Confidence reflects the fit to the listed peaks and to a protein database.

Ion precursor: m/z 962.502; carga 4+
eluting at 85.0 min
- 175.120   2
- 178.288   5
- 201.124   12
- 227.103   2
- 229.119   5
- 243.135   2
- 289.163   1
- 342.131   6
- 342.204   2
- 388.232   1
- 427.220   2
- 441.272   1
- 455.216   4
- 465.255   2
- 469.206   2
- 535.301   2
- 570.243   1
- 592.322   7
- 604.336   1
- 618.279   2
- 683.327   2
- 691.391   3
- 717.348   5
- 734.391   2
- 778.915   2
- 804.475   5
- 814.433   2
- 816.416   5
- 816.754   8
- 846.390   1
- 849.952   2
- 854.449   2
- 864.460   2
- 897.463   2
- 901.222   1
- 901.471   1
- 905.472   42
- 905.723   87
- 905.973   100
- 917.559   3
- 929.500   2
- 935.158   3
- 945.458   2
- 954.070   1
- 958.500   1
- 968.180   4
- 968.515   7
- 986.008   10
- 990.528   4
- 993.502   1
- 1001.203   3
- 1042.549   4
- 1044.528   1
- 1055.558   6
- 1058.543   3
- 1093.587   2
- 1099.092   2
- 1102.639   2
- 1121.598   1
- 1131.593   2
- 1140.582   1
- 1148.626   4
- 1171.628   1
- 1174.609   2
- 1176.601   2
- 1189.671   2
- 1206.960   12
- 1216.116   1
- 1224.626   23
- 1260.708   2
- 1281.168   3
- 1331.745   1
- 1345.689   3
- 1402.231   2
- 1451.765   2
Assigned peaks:
m/z 175.120: y1
m/z 201.124: a2
m/z 229.119: b2
m/z 342.131: internal-PED
m/z 342.204: internal-VIE
m/z 427.220: a4
m/z 441.272: internal-VVIE
m/z 455.216: b4
m/z 469.206: internal-PANAD
m/z 570.243: b5
m/z 618.279: internal-PEDIY
m/z 683.327: b6
m/z 717.348: internal-PEDIYV
m/z 816.754: y22^3
m/z 846.390: b7
m/z 854.449: y23^3
m/z 864.460: y8
m/z 897.463: y24^3
m/z 905.472: y32^4
m/z 905.723: y32^4 iso1
m/z 905.973: y32^4 iso2
m/z 935.158: y25^3
m/z 945.458: b8
m/z 968.180: y26^3
m/z 968.515: y26^3 iso1
m/z 990.528: y17^2
m/z 993.502: y9
m/z 1001.203: y27^3
m/z 1044.528: b9
m/z 1055.558: y28^3
m/z 1121.598: y10
m/z 1131.593: y30^3
m/z 1140.582: y20^2
m/z 1174.609: y31^3
m/z 1176.601: b21-NH3^2
m/z 1206.960: y32^3
m/z 1216.116: y22-NH3^2
m/z 1224.626: y22^2
m/z 1281.168: y23^2
m/z 1345.689: y24^2
m/z 1402.231: y25^2
m/z 1451.765: y26^2
Putative IDs: {"DLPEDIYVVIEIPANADPIKYEIDKESGALFVDR": 0.99}
Mods: none; Monoisotopic mass: 3845.9615 Da; Bond coverage: 17 of 33; Protein: Inorganic pyrophosphatase (ppa, P0A7B0); Location: 11-44; Neutral mass: 3845.979 Da; Residues whose order the peaks leave open: D1-L2, P13-A14, N15-D17, P18-D24, S27-D33

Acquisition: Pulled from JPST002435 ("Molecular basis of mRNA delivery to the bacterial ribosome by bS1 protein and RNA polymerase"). The sample was sourced from Escherichia coli. Recorded for this sample: fraction: peptide SEC fraction 5. The protein sample was treated with trypsin for digestion. Acquisition: HCD on Orbitrap Fusion Lumos.